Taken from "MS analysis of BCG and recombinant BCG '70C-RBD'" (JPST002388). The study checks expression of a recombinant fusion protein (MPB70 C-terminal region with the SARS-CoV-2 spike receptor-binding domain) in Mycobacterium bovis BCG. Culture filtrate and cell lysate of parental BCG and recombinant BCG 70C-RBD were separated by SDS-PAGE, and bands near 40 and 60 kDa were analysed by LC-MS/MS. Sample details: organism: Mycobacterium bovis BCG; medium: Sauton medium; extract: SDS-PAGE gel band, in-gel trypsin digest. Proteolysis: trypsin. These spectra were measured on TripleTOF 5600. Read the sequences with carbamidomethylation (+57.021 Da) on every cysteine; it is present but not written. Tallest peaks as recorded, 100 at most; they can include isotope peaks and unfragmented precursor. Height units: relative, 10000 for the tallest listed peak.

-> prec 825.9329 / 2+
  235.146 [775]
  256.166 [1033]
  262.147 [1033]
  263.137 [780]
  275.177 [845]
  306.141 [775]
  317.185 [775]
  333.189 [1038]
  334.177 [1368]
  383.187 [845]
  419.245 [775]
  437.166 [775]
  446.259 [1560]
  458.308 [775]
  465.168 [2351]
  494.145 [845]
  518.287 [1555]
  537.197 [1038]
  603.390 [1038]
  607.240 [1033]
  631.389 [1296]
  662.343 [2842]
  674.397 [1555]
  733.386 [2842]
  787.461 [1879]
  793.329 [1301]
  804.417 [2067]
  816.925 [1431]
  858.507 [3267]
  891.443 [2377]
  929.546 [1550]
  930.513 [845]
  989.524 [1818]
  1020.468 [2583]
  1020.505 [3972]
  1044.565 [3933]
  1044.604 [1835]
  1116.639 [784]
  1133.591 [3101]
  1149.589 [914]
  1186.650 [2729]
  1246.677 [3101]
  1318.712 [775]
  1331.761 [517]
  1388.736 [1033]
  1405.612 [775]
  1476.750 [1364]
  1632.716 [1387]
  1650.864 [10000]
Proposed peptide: VYAALLESAASELASR - good
Mods: none
Chemical formula: C72H119N19O25
Explained intensity: 55%
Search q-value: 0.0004
Peak assignments: a2 = 235.146, int AAL = 256.166, y2 = 262.147, b2 = 263.137, y3 = 333.189, b3 = 334.177, b5 = 518.287, a6 = 603.390, b6 = 631.389, y6 = 662.343, y7 = 733.386, y8 = 804.417, precursor-H2O^2+ = 816.925, y9 = 891.443, b10 = 989.524, y10 = 1020.505, y11 = 1133.591, y12 = 1246.677, b13 = 1318.712, y14 = 1388.736, b15 = 1476.750, precursor = 1650.864